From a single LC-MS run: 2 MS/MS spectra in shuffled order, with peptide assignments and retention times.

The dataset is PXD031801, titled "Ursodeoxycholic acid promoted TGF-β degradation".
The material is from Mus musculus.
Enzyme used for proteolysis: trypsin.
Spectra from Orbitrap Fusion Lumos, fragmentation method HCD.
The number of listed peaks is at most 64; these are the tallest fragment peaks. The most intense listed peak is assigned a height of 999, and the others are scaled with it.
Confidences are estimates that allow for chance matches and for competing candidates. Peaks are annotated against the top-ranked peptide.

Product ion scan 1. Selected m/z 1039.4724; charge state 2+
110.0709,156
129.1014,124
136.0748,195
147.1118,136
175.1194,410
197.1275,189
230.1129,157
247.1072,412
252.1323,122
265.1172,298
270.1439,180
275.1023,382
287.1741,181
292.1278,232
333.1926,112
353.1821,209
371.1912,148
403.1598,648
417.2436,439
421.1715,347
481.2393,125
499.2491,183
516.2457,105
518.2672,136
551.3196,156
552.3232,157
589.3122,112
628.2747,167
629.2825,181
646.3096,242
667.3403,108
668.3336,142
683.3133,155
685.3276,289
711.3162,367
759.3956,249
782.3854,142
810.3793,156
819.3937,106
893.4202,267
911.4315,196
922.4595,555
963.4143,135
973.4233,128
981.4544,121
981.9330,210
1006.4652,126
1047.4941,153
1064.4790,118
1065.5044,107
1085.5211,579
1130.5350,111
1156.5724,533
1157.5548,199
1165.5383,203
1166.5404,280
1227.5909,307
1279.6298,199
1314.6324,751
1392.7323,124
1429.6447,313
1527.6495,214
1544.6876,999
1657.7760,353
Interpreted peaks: y1 (175.1194), y3 (417.2436), y5 (646.3096), y6 (759.3956), y7 (922.4595), y8 (1085.5211), y9 (1156.5724), y10 (1227.5909), y11 (1314.6324), y12 (1429.6447), y13 (1544.6876), y14 (1657.7760), y15++ (893.4202), b3 (421.1715), y5-NH3 (629.2825), y13-NH3 (1527.6495), b2-H2O (275.1023), b3-H2O (403.1598), b4-H2O (516.2457), a2 (265.1172), internal-SAA (230.1129), internal-YQ (292.1278), imm. Y (136.0748)
Assignment: EYQLN(+0.98)DSAAYYLNDLER
Chance of being right: 99%
RT (min): 56.4

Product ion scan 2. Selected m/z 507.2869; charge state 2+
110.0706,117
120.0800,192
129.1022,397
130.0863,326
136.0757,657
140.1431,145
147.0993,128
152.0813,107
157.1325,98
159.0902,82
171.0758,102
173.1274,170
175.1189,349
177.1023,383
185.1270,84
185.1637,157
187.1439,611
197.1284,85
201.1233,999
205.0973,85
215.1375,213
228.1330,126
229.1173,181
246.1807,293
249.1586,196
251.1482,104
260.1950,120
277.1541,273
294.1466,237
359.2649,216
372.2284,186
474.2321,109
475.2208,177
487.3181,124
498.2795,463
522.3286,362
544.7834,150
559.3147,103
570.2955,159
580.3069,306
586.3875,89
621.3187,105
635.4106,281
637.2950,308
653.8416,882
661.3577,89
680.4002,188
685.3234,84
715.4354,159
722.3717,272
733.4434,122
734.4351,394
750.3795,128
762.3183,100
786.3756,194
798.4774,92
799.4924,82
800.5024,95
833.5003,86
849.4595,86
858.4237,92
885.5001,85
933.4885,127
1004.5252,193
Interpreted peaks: y2 (246.1807), y3 (359.2649), y4 (522.3286), y5 (635.4106), y6 (798.4774), y7 (885.5001), y1-H2O (129.1022), y1-NH3 (130.0863), b4-H2O (474.2321), b4-NH3 (475.2208), b5-H2O (637.2950), b6-H2O (750.3795), p-H2O++ (498.2795), imm. Y (136.0757)
Assignment: QSYLYLVK
Chance of being right: 99%
RT (min): 30.9